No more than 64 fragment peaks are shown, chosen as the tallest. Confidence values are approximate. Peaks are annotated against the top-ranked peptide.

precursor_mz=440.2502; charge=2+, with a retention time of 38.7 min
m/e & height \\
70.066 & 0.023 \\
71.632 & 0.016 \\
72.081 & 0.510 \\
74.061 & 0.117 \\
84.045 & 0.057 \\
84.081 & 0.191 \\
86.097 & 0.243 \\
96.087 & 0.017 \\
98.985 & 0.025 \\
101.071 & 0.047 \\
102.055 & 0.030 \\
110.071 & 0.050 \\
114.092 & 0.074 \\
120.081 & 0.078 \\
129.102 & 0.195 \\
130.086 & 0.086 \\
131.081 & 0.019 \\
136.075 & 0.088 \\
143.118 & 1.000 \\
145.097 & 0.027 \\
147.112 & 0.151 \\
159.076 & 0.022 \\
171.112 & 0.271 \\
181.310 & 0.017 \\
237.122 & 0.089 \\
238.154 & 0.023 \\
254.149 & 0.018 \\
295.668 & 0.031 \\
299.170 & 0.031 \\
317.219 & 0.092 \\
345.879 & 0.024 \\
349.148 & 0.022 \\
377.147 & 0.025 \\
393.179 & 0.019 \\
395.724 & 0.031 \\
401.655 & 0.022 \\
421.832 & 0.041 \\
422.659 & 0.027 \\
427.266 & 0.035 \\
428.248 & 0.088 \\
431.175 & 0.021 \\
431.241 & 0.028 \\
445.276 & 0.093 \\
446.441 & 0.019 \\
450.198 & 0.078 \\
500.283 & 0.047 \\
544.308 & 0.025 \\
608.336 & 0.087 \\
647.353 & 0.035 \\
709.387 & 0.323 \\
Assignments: 147.112 [y1 +K] | 317.219 [y3 +GI] | 445.276 [y4 +Q] | 608.336 [y5 +Y] | 709.387 [y6 +T] | 171.112 [b2 +AV] | 129.102 [y1-H2O] | 130.086 [y1-NH3] | 427.266 [y4-H2O] | 428.248 [y4-NH3] | 395.724 [y7-H2O++] | 254.149 [b3-H2O] | 143.118 [a2] | 431.241 [precursor-H2O++] | 299.170 [int(QGI)] | 349.148 [int(YQG)] | 393.179 [int(TYQ)] | 450.198 [int(TYQG)] | 72.081 [V immonium] | 74.061 [T immonium] | 84.045 [Q-NH3 immonium] | 84.081 [K-NH3 immonium] | 86.097 [L/I immonium] | 101.071 [Q immonium] | 136.075 [Y immonium]
Candidate: AVTYQGIK
Estimated probability: 99%
Competing matches: nothing close
Modified residues: none
Molecular formula: C40H66N10O12
Intensity explained: 83%
Backbone bonds with an ion: 5 of 7
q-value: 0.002
Species: Bacillus atrophaeus
Observed mass: 878.486 Da
Residues the ladder does not order: A1-V2, G6-I7

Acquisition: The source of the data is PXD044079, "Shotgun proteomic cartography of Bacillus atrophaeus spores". The material is from Bacillus atrophaeus ATCC 9372. Conditions of this sample: strain: ATCC 9372; material: spores; extract: SDS-PAGE single band, trypsin digest. The peptides come from proteins digested with trypsin. The measurements were made on Q Exactive HF.